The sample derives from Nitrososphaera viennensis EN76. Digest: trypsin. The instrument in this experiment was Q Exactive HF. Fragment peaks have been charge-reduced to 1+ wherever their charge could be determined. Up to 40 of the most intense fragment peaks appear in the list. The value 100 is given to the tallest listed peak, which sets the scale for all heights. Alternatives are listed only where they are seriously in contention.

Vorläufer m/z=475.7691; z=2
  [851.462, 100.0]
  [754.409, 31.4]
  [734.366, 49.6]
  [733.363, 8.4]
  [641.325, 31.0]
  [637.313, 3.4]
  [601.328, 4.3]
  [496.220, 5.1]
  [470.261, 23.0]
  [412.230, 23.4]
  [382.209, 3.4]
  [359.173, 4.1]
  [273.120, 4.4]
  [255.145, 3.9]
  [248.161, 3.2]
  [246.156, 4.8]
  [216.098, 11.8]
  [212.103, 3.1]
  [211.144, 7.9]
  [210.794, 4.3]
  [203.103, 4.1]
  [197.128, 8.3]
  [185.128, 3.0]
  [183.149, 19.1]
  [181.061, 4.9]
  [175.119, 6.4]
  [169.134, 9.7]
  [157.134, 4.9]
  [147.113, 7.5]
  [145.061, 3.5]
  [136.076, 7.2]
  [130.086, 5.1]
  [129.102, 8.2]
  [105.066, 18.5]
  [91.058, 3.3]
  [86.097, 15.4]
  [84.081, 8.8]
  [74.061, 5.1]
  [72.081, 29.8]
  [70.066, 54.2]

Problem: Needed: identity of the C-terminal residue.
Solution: Lysine, symbol K.

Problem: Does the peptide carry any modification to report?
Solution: No, there is none to report.

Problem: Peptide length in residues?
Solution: It has 9 residues.

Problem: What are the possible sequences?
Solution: VPLGNPPEK (prob. 99%)

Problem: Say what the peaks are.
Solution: y1 (147.113); y4 (470.261); y6 (641.325); y7 (754.409); y8 (851.462); b2 (197.128); y1-H2O (129.102); y1-NH3 (130.086); a2 (169.134); int PL-CO (183.149); int PL (211.144); int NP (212.103); int PLGN (382.209); Imm-P (70.066); Imm-V (72.081); Imm-K-NH3 (84.081); Imm-L/I (86.097)